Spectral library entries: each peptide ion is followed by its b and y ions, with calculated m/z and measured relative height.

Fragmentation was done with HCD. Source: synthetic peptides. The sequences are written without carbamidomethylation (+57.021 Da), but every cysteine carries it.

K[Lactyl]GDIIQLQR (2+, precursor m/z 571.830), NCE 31
175.119 ... 23 y1
258.145 ... 39 b2
303.178 ... 24 y2
329.206 ... 1 y5++
373.172 ... 100 b3
416.262 ... 36 y3
486.256 ... 28 b4
544.320 ... 70 y4
599.340 ... 5 b5
657.404 ... 83 y5
727.398 ... 6 b6
770.488 ... 36 y6
840.483 ... 1 b7
885.515 ... 46 y7
942.537 ... 66 y8

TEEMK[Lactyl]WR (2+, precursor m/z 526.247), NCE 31
175.119 ... 24 y1
231.098 ... 60 b2
346.681 ... 3 y4++
360.140 ... 16 b3
361.198 ... 29 y2
411.202 ... 1 y5++
491.181 ... 2 b4
561.314 ... 27 y3
691.297 ... 2 b5
692.355 ... 44 y4
821.397 ... 100 y5
950.440 ... 10 y6

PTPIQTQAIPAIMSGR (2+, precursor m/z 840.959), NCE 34
175.119 ... 12 y1
199.108 ... 12 b2
232.140 ... 2 y2
296.160 ... 4 b3
319.172 ... 5 y3
409.245 ... 6 b4
450.213 ... 8 y4
537.303 ... 4 b5
563.297 ... 4 y5
634.334 ... 3 y6
638.351 ... 2 b6
731.387 ... 100 y7
741.909 ... 12 y14++
792.432 ... 4 y15++
837.446 ... 2 b8
844.471 ... 22 y8
915.508 ... 43 y9
950.531 ... 2 b9
1043.567 ... 32 y10
1144.614 ... 66 y11
1272.673 ... 46 y12
1385.757 ... 9 y13
1482.810 ... 14 y14

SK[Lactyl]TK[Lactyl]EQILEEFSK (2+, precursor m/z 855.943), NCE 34
147.113 ... 25 y1
234.145 ... 49 y2
288.155 ... 100 b2
381.213 ... 52 y3
389.203 ... 64 b3
510.256 ... 54 y4
589.319 ... 9 b4
639.298 ... 50 y5
712.369 ... 5 y11++
718.362 ... 10 b5
752.383 ... 72 y6
846.420 ... 6 b6
865.467 ... 37 y7
959.504 ... 6 b7
993.525 ... 32 y8
1122.568 ... 61 y9
1322.684 ... 38 y10
1423.731 ... 69 y11

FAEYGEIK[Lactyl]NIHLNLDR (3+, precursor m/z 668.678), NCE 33
175.119 ... 50 y1
219.113 ... 91 b2
290.146 ... 10 y2
348.155 ... 35 b3
384.212 ... 11 y6++
403.230 ... 9 y3
440.754 ... 3 y7++
497.775 ... 9 y8++
517.273 ... 40 y4
597.833 ... 47 y9++
630.357 ... 46 y5
654.375 ... 44 y10++
718.896 ... 11 y11++
747.407 ... 56 y12++
767.416 ... 100 y6
828.939 ... 27 y13++
880.500 ... 34 y7
893.460 ... 12 y14++
928.979 ... 4 y15++
994.543 ... 79 y8
1194.659 ... 58 y9
1307.743 ... 15 y10
1436.786 ... 4 y11
1493.807 ... 4 y12

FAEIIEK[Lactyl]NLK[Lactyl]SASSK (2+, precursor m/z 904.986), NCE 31
147.113 ... 12 y1
219.113 ... 63 b2
234.145 ... 12 y2
321.177 ... 22 y3
348.155 ... 100 b3
392.214 ... 12 y4
461.239 ... 41 b4
479.246 ... 49 y5
553.806 ... 2 y9++
574.324 ... 7 b5
665.866 ... 1 b10++
674.870 ... 1 y11++
679.362 ... 26 y6
703.366 ... 2 b6
709.382 ... 1 b11++
731.412 ... 5 y12++
792.446 ... 10 y7
903.482 ... 1 b7
906.489 ... 44 y8
1017.525 ... 1 b8
1106.605 ... 22 y9
1130.609 ... 2 b9
1235.648 ... 33 y10
1330.725 ... 2 b10
1348.732 ... 33 y11
1461.816 ... 4 y12
1590.859 ... 1 y13

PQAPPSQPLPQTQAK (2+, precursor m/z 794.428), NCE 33
147.113 ... 7 y1
218.150 ... 8 y2
226.119 ... 60 b2
297.156 ... 43 b3
346.208 ... 4 y3
394.208 ... 6 b4
441.756 ... 2 y8++
447.256 ... 7 y4
578.293 ... 7 b6
597.828 ... 8 y11++
646.354 ... 100 y12++
672.367 ... 46 y6
681.872 ... 2 y13++
706.352 ... 10 b7
882.504 ... 48 y8
916.489 ... 8 b9
1097.595 ... 10 y10
1194.648 ... 28 y11
1291.700 ... 59 y12
1362.738 ... 15 y13

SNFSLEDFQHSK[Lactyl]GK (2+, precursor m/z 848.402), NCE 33
147.113 ... 28 y1
202.082 ... 100 b2
204.134 ... 22 y2
349.151 ... 19 b3
404.250 ... 21 y3
491.282 ... 24 y4
628.341 ... 40 y5
903.468 ... 21 y7
1018.495 ... 12 y8
1147.538 ... 25 y9
1494.722 ... 20 y12

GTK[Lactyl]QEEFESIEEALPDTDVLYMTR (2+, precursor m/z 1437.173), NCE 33
175.119 ... 9 y1
276.167 ... 4 y2
359.193 ... 6 b3
407.207 ... 8 y3
487.251 ... 3 b4
570.270 ... 10 y4
616.294 ... 2 b5
683.354 ... 8 y5
745.336 ... 4 b6
782.423 ... 21 y6
892.405 ... 5 b7
897.450 ... 4 y7
998.498 ... 25 y8
1113.525 ... 3 y9
1210.577 ... 100 y10
1323.661 ... 21 y11
1350.606 ... 3 b11
1394.698 ... 16 y12
1523.741 ... 12 y13
1652.784 ... 18 y14
1765.868 ... 4 y15
1852.900 ... 8 y16
1981.942 ... 3 y17

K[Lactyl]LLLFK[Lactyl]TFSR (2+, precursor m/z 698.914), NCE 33
175.119 ... 19 y1
314.207 ... 39 b2
427.292 ... 44 b3
510.267 ... 13 y4
710.383 ... 19 y5
857.452 ... 56 y6
970.536 ... 74 y7
1083.620 ... 100 y8
1196.704 ... 21 y9

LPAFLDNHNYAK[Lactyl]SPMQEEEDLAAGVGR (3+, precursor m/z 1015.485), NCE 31
175.119 ... 6 y1
211.144 ... 4 b2
232.140 ... 6 y2
282.181 ... 2 b3
331.209 ... 1 y3
388.230 ... 4 y4
459.267 ... 6 y5
511.756 ... 1 b9++
530.305 ... 6 y6
542.334 ... 1 b5
573.275 ... 1 y11++
593.288 ... 3 b10++
628.807 ... 4 b11++
637.305 ... 1 y12++
643.389 ... 2 y7
657.361 ... 2 b6
702.825 ... 1 y13++
728.865 ... 2 b12++
751.351 ... 12 y14++
758.416 ... 7 y8
771.404 ... 1 b7
772.381 ... 2 b13++
794.867 ... 3 y15++
820.907 ... 2 b14++
886.427 ... 1 b15++
887.458 ... 3 y9
894.925 ... 1 y16++
908.462 ... 2 b8
930.444 ... 1 y17++
950.457 ... 2 b16++
1014.978 ... 1 b17++
1016.501 ... 100 y10
1022.505 ... 1 b9
1079.499 ... 1 b18++
1137.526 ... 1 y20++
1144.020 ... 1 b19++
1145.543 ... 8 y11
1185.569 ... 1 b10
1201.534 ... 2 b20++
1252.061 ... 1 y22++
1256.606 ... 5 b11
1273.602 ... 2 y12
1404.642 ... 2 y13
1435.669 ... 1 b26++
1456.722 ... 3 b12
1501.695 ... 5 y14
1543.754 ... 3 b13
1588.727 ... 2 y15
1771.847 ... 1 b15
1788.843 ... 2 y16
1899.906 ... 1 b16

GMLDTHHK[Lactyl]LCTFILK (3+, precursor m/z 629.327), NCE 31
147.113 ... 100 y1
187.144 ... 3 y3++
189.069 ... 81 b2
260.197 ... 58 y2
302.153 ... 33 b3
328.147 ... 1 b6++
373.281 ... 13 y3
417.180 ... 7 b4
496.735 ... 13 b8++
518.228 ... 3 b5
520.349 ... 3 y4
553.277 ... 14 b9++
621.397 ... 9 y5
655.287 ... 5 b6
683.816 ... 5 b11++
684.876 ... 2 y10++
757.350 ... 2 b12++
792.346 ... 3 b7
813.892 ... 9 b13++
992.462 ... 4 b8
1105.546 ... 1 b9

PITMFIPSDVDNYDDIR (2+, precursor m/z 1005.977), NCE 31
175.119 ... 16 y1
211.144 ... 19 b2
288.203 ... 22 y2
403.230 ... 11 y3
443.232 ... 36 b4
505.233 ... 13 y8++
518.257 ... 3 y4
590.301 ... 51 b5
654.789 ... 10 y11++
703.385 ... 33 b6
795.363 ... 21 y6
850.385 ... 5 y14++
957.451 ... 5 y16++
1009.458 ... 14 y8
1211.517 ... 7 y10
1308.570 ... 100 y11
1330.635 ... 2 b12
1421.654 ... 22 y12
1800.811 ... 8 y15

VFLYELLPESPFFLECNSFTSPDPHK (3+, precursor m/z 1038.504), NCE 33
147.113 ... 3 y1
247.144 ... 82 b2
284.172 ... 13 y2
360.228 ... 32 b3
381.224 ... 100 y3
391.196 ... 1 y7++
496.251 ... 2 y4
508.246 ... 4 y9++
523.292 ... 5 b4
593.304 ... 29 y5
652.334 ... 14 b5
680.336 ... 21 y6
765.418 ... 16 b6
781.384 ... 18 y7
839.880 ... 4 y14++
878.502 ... 4 b7
928.452 ... 13 y8
961.941 ... 20 y16++
1005.457 ... 12 y17++
1015.484 ... 16 y9
1118.504 ... 32 y19++
1129.527 ... 15 y10
1175.046 ... 10 y20++
1289.558 ... 29 y11
1418.600 ... 37 y12
1531.685 ... 25 y13
1678.753 ... 14 y14
1825.821 ... 4 y15
1922.874 ... 10 y16